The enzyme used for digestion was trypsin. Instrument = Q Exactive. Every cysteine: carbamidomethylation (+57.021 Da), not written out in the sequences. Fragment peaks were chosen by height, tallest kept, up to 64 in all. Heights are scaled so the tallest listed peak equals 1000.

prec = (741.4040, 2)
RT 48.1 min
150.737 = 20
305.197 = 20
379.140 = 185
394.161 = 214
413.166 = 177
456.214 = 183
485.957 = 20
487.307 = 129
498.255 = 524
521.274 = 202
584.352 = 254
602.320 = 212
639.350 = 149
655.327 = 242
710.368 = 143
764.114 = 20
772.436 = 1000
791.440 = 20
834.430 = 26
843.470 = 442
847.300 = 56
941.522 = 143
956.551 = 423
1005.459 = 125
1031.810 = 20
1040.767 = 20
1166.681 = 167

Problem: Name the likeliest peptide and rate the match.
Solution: EADPLLAVADGIAAR
Match confidence: near certain
Lower-ranked matches: none close

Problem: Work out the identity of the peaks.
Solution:
487.307  y5
602.320  y6
772.436  y8
843.470  y9
956.551  y10
1166.681  y12
413.166  b4
710.368  b7
791.440  b8-H2O

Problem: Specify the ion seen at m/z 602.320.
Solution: m/z 602.320, ion y6, the last 6 residues (DGIAAR), charge 1+.

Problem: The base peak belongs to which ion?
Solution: For m/z 772.436, the assignment is y8: the last 8 residues (VADGIAAR), charge 1+.

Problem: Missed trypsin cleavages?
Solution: Zero.

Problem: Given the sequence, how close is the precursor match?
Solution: The error is +3.3 ppm relative to the theoretical m/z of 741.4016.